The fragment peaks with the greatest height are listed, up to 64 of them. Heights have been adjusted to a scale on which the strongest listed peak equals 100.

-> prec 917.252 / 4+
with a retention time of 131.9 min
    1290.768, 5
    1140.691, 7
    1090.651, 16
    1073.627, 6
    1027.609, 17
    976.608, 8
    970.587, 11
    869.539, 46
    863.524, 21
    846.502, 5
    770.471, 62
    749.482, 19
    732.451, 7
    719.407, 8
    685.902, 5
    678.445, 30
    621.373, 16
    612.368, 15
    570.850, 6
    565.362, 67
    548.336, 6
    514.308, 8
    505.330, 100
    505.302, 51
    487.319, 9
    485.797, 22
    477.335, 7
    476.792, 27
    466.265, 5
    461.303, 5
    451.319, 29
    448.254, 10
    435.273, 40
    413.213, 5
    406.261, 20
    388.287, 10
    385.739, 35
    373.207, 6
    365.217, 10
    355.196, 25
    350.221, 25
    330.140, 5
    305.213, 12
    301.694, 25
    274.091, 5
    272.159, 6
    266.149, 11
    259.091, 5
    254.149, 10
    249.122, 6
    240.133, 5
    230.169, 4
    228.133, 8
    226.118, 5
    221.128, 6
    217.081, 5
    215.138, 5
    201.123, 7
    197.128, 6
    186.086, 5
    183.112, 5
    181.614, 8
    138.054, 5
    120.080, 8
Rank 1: (+304.21)-TVPPAVTGITFLSGGQSEEEASINLNAINK(+304.21) (very strong)
PTMs: a TMTpro tag on the N-terminus and a TMTpro tag on K30 | Theoretical neutral mass: 3664.9809 Da | Share of listed intensity explained: 63% | Bonds covered: 15 of 29 | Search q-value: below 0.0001 | Source protein: Fructose-bisphosphate aldolase A (ALDOA, P04075) | Position in protein: 260-289 | Measured neutral mass: 3664.979 Da | Order taken from the database: P3-A5, T10-A21, S22-I23
Peaks accounted for:
* 505.330 = b2
* 565.362 = y2
* 770.471 = b5
* 869.539 = b6
* 678.445 = y3
* 451.319 = y1
* 863.524 = y5
* 406.261 = b1
* 749.482 = y4
* 1027.609 = b8
* 1090.651 = y7
* 305.213 = intact tag
* 970.587 = b7
* 266.149 = internal PPA
* 254.149 = internal AVT-18
* 365.217 = internal VPPA
* 487.319 = b2-18
* 976.608 = y6
* 228.133 = internal IN
* 120.080 = immonium F
* 1140.691 = b9
* 732.451 = y4-17
* 201.123 = internal VT
* 477.335 = a2
* 272.159 = internal AVT
* 221.128 = internal TF-28
* 373.207 = internal TGIT
* 1073.627 = y7-17
* 197.128 = internal VP
* 249.122 = internal TF
* 548.336 = y2-17
* 846.502 = y5-17
* 413.213 = internal NLNA
* 1290.768 = y9
* 259.091 = internal EE
* 215.138 = internal IT
* 330.140 = internal SGGQ
* 217.081 = internal SE
* 186.086 = internal GQ
* 183.112 = internal VT-18
* 466.265 = internal PPAVT

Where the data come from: Sample organism: Homo sapiens. Conditions of this sample: strain: RPE1; material: cells; tmt mix: wild type and Cdh1 mutant, barasertib and untreated. Proteolysis was carried out with trypsin. These are HCD spectra acquired on Orbitrap Eclipse.